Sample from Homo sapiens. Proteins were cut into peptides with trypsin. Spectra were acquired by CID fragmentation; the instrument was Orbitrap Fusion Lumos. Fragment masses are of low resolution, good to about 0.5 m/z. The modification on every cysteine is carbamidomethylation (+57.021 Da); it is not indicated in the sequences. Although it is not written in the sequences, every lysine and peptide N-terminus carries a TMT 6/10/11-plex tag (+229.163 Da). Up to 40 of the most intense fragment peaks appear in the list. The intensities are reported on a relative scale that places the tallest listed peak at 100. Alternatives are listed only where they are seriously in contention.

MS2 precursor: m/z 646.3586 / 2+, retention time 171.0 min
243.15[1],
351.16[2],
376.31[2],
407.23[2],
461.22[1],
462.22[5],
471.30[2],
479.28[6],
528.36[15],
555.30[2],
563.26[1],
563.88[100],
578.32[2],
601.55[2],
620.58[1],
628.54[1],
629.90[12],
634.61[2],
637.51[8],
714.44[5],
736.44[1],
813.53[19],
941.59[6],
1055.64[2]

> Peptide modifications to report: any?
No modifications to list.

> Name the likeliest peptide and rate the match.
#1 ELELVQNAF [firm]

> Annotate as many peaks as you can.
- y3, 351.16
- y4, 479.28
- y5, 578.32
- b3, 601.55
- b4, 714.44
- b5, 813.53
- b6, 941.59
- b7, 1055.64
- y4-NH3, 462.22
- parent-H2O++, 637.51